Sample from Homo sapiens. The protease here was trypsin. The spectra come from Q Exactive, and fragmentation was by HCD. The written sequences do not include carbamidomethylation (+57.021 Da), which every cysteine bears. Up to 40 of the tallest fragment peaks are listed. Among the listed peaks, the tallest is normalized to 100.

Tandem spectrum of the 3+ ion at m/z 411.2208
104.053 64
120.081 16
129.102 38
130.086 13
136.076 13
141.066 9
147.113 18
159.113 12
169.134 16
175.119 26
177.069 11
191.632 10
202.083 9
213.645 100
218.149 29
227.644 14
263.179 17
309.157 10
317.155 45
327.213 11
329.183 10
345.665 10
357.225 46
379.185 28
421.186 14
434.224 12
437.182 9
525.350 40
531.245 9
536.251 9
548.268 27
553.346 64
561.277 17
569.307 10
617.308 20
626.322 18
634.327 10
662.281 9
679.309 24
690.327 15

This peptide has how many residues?
The peptide has 11 residues.

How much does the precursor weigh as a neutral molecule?
Multiplying (m/z − 1.00728) by 3 gives a neutral mass of 1230.641 Da.

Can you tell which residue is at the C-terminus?
Lysine, K.

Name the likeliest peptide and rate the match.
VRTPVMNSEAK
Reliability: confident

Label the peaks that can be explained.
147.113 y1
218.149 y2
434.224 y4
548.268 y5
679.309 y6
357.225 b3
227.644 b4 2+
553.346 b5
129.102 y1-H2O
130.086 y1-NH3
329.183 y3-H2O
531.245 y5-NH3
662.281 y6-NH3
525.350 a5
104.053 imm M

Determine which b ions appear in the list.
b3, b4 and b5.

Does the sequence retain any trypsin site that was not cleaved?
Yes; the enzyme missed 1, after R2.

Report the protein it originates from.
WD repeat-containing protein 43 (WDR43, Q15061), residues 392 to 402.

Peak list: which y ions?
y1, y2, y4, y5 and y6.